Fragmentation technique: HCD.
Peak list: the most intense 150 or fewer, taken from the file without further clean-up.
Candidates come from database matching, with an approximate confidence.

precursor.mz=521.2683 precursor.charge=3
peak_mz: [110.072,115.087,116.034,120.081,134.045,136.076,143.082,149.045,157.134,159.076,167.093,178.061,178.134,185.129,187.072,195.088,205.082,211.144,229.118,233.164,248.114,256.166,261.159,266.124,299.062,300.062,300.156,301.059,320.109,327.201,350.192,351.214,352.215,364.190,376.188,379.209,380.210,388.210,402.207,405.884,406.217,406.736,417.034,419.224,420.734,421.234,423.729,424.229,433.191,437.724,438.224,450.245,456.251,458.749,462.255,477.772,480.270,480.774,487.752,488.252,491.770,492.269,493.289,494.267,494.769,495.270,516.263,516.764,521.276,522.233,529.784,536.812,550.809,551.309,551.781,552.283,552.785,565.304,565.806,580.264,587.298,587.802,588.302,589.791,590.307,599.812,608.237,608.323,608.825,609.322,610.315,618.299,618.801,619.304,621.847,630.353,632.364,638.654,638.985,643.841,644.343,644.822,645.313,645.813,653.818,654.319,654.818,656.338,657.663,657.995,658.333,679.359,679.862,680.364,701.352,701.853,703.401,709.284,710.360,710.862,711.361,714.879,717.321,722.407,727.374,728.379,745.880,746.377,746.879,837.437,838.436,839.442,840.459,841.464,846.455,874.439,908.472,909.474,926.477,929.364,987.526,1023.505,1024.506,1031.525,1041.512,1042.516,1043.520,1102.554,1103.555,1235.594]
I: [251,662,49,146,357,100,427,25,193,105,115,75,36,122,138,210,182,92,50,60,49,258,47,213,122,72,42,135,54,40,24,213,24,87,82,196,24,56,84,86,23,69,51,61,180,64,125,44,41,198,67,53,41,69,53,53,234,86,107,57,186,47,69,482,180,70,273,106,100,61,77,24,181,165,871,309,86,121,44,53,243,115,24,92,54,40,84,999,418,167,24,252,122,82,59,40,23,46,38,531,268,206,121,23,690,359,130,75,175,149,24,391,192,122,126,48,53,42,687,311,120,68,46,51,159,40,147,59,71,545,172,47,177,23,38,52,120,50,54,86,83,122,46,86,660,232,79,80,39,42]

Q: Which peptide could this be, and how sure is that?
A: AALAGHPRAHFLDAD
P(correct): 99%

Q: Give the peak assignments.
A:
110.072	imm(H)
115.087	a2
116.034	y1-18
120.081	imm(F)
134.045	y1
143.082	b2
157.134	internal AL-28
167.093	internal GH-28
185.129	internal AL
187.072	y2-18
195.088	internal GH
205.082	y2
229.118	internal LD
233.164	internal FL-28
256.166	b3
261.159	internal FL
266.124	internal AGH
300.156	internal LDA
320.109	y3
327.201	b4
376.188	internal FLD
379.209	b8-17^2
433.191	y4
462.255	internal HPRA
491.770	b10^2
492.269	b10^2 iso1
565.304	b11^2
565.806	b11^2 iso1
580.264	y5
589.791	y10^2
609.322	internal PRAHF
618.299	y11^2
618.801	y11^2 iso1
619.304	y11^2 iso2
621.847	b12^2
653.818	y12^2
654.319	y12^2 iso1
654.818	y12^2 iso2
679.359	b13^2
679.862	b13^2 iso1
680.364	b13^2 iso2
701.352	y13-18^2
701.853	y13-18^2 iso1
710.360	y13^2
710.862	y13^2 iso1
711.361	y13^2 iso2
714.879	b14^2
717.321	y6
722.407	internal PRAHFL
745.880	y14^2
746.377	y14^2 iso1
746.879	y14^2 iso2
1023.505	y9-18
1024.506	y9-18 iso1
1041.512	y9
1042.516	y9 iso1
1043.520	y9 iso2
1235.594	y11

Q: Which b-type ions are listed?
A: b2, b3, b4, b10, b11, b12, b13 and b14.